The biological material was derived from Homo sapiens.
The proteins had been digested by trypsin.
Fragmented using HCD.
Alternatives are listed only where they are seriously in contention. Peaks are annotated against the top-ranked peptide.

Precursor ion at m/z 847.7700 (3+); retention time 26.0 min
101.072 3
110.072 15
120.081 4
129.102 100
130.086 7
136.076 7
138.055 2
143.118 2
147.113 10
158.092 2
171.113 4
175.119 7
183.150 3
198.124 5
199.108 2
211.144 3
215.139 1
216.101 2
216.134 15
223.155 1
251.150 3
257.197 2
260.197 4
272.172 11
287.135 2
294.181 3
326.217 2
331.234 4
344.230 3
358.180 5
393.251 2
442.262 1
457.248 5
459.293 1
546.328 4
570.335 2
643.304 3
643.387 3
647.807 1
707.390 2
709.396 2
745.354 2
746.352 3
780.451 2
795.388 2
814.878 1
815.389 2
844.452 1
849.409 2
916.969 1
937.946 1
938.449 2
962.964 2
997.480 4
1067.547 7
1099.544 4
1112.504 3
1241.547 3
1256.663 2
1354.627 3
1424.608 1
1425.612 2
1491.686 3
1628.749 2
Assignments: y1-H2O at 129.102 | b2 at 216.134 | H immonium at 110.072 | y1 at 147.113 | Y immonium at 136.076 | y1-NH3 at 130.086 | y18-CH4SO^2 at 1067.547 | int. PLM[Oxidation] at 358.180 | int. PLM[Oxidation]V at 457.248 | b2-H2O at 198.124 | y8 at 997.480 | y2 at 260.197 | y5 at 546.328 | y3 at 331.234 | y18^2 at 1099.544 | y11 at 1354.627 | y10 at 1241.547 | y12^2 at 746.352 | y9 at 1112.504 | Q immonium at 101.072 | b3 at 344.230 | y12 at 1491.686 | int. PLM[Oxidation]VIH at 707.390 | b2-NH3 at 199.108 | int. SQA at 287.135 | y13 at 1628.749 | int. PLM[Oxidation]VI at 570.335 | b3-H2O at 326.217 | y4-NH3 at 442.262 | y13^2 at 814.878 | b15^2 at 916.969 | y4 at 459.293
Top hit: SKKPLM[Oxidation]VIHHLEDC[Carbamidomethyl]QYSQALK
Assignment confidence: near certain, 99%
Intensity explained: 74%; Protein: Anterior gradient protein 3 (AGR3, Q8TD06); Observed mass: 2540.288 Da